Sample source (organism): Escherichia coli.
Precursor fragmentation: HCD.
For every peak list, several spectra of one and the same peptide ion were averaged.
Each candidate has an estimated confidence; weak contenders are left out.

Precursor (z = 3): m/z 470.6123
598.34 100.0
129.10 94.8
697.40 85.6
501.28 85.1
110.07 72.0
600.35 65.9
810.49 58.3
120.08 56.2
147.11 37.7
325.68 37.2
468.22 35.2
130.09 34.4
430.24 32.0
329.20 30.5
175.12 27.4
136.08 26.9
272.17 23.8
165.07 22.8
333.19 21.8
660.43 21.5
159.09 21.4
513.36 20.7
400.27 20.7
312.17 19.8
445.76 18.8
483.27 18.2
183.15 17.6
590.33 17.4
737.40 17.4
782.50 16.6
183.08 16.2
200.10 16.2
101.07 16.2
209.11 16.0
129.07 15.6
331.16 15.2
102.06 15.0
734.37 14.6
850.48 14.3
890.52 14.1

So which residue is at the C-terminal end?
R = arginine.

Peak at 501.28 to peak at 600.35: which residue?
The observed gap, 99.07, agrees with the residue mass of valine (V), 99.07.

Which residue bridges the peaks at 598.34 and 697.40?
They sit 99.06 apart, and that matches valine (V) (residue mass 99.07).

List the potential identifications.
1. LRGGVDVLVATPGR (0.99)

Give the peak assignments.
| m/z | ion |
|---|---|
| 175.12 | y1 |
| 329.20 | y3 |
| 430.24 | y4 |
| 501.28 | y5 |
| 600.35 | y6 |
| 598.34 | b6 |
| 697.40 | b7 |
| 810.49 | b8 |
| 312.17 | y3-NH3 |
| 483.27 | y5-H2O |
| 782.50 | a8 |

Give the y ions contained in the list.
y1, y3, y4, y5 and y6.

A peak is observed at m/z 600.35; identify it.
mz=600.35; ion=y6; description=the last 6 residues (VATPGR), charge 1+

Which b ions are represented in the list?
b6, b7 and b8.